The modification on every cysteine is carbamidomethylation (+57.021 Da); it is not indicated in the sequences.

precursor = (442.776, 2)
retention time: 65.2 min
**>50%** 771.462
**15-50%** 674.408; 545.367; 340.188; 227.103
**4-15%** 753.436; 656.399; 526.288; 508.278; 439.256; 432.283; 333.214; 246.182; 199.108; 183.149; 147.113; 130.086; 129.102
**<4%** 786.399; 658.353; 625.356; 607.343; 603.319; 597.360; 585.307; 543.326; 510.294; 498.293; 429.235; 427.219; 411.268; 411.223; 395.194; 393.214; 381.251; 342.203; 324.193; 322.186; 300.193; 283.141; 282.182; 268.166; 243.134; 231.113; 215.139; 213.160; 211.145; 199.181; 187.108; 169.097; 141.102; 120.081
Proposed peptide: LPELVSVK
Est. probability: 99%
Molecular formula: C41H73N9O12
Peak assignments:
| m/z | ion |
|---|---|
| 129.102 | y1-18 |
| 130.086 | y1-17 |
| 147.113 | y1 |
| 169.097 | internal VS-18 |
| 183.149 | a2 |
| 187.108 | internal VS |
| 199.108 | internal PE-28 |
| 211.145 | b2 |
| 213.160 | internal LV |
| 215.139 | internal EL-28 |
| 227.103 | internal PE |
| 243.134 | internal EL |
| 246.182 | y2 |
| 282.182 | internal LVS-18 |
| 300.193 | internal LVS |
| 324.193 | internal ELV-18 |
| 333.214 | y3 |
| 340.188 | b3 |
| 342.203 | internal ELV |
| 429.235 | internal ELVS |
| 432.283 | y4 |
| 439.256 | internal PELV |
| 526.288 | internal PELVS |
| 545.367 | y5 |
| 625.356 | internal PELVSV |
| 656.399 | y6-18 |
| 674.408 | y6 |
| 771.462 | y7 |

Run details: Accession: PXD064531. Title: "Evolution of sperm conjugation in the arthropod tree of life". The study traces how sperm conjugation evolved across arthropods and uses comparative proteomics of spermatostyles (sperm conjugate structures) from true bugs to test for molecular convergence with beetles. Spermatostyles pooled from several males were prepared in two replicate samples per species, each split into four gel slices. Sample details: organism: Cuerna striata; material: spermatostyles (pooled from several males); extract: SDS-PAGE gel slice, in-gel tryptic digest; fraction: gel slice 2. The digesting enzyme was trypsin. Instrument for these spectra: Orbitrap Fusion Lumos.